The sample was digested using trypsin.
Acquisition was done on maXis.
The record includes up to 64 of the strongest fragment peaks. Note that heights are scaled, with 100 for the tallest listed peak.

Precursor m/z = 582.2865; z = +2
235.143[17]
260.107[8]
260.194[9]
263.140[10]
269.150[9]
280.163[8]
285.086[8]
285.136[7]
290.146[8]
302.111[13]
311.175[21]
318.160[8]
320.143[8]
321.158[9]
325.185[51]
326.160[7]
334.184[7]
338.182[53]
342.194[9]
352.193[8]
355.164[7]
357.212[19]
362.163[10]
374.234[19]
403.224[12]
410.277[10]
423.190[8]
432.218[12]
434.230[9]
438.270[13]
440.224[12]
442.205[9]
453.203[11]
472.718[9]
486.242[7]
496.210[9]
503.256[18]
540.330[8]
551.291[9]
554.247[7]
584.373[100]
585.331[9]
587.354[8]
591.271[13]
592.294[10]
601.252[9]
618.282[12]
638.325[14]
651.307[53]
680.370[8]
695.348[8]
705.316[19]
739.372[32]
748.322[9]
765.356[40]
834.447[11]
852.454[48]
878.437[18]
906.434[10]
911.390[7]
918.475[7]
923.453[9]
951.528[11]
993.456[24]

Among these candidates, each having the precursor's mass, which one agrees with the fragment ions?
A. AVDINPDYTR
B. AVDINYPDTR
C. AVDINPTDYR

Result: C, AVDINPTDYR.

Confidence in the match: 0.99
Matched peaks:
338.182 → y2
453.203 → y3
554.247 → y4
651.307 → y5
326.160 → y5++
765.356 → y6
878.437 → y7
993.456 → y8
321.158 → y2-NH3
748.322 → y6-NH3
325.185 → internal-INP